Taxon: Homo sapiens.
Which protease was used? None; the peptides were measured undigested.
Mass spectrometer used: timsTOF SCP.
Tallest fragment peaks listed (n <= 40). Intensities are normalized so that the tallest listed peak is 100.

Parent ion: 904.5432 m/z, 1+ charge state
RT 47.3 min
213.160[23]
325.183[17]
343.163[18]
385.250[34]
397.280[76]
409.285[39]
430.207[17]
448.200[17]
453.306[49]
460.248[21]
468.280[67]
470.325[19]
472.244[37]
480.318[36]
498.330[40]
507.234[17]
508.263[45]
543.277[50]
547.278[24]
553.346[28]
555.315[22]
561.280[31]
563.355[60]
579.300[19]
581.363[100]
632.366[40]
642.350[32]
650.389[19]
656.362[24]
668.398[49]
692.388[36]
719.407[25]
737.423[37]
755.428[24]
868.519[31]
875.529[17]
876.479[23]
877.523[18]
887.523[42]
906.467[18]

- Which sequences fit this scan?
  VLIATTSSL
Confidence in the match: almost certain, 99%
Alternatives: none close

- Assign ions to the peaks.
  213.160 = b2, 397.280 = b4, 480.318 = b5-H2O, 498.330 = b5, 508.263 = y5, 579.300 = y6, 581.363 = b6-H2O, 668.398 = b7-H2O, 692.388 = y7, 755.428 = b8-H2O

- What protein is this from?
  Probable maltase-glucoamylase 2 (MGAM2, Q2M2H8), residues 2118 to 2126.

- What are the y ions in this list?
  y5, y6 and y7.

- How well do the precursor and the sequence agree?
  Against the calculated m/z of 904.5350, the error is +9.1 ppm.